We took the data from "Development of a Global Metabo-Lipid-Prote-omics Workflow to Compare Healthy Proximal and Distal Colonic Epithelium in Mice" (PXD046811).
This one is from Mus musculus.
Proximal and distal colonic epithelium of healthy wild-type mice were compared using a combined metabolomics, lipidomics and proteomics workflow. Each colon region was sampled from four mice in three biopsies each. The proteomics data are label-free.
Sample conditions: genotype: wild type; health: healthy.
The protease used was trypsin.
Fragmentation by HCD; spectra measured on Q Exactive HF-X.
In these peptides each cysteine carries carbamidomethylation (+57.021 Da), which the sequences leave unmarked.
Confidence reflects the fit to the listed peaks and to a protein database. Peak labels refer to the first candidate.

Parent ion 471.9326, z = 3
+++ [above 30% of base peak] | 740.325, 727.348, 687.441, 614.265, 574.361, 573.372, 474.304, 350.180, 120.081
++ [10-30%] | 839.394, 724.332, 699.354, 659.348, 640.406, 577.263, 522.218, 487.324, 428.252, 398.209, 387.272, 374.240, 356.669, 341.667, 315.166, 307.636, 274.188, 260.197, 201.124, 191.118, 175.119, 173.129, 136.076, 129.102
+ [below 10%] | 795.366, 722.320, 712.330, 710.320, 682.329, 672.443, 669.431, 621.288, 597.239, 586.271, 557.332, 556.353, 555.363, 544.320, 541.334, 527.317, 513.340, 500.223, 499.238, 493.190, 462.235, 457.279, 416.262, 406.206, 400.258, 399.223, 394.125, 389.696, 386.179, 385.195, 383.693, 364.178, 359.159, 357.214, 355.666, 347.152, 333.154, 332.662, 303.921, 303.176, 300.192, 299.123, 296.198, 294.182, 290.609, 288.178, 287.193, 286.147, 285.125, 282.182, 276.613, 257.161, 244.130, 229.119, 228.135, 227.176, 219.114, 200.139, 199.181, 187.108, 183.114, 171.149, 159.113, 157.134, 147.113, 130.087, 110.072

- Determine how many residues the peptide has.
  Number of residues: 12.

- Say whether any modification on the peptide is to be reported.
  No, nothing to report.

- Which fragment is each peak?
  y_1 +K (147.113); y_2 +L (260.197); y_3 +N (374.240); y_4 +L (487.324); y_5 +S (574.361); y_6 +L (687.441); b_3 +DNR (386.179); b_4 +N (500.223); b_5 +N (614.265); b_5²⁺ (307.636); b_6 +L (727.348); b_6²⁺ (364.178); y_1-H2O (129.102); y_1-NH3 (130.087); y_3-NH3 (357.214); y_5-NH3 (557.332); y_6-H2O (669.431); b_5-NH3 (597.239); b_5-NH3²⁺ (299.123); b_6-NH3 (710.320); b_6-NH3²⁺ (355.666); a_5 (586.271); a_6 (699.354); int(SLN) (315.166); int(NRN) (385.195); int(NLLS) (428.252); int(NRNN) (499.238)

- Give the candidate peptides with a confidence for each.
  DNRNNLLSLNLK (secure, 99%)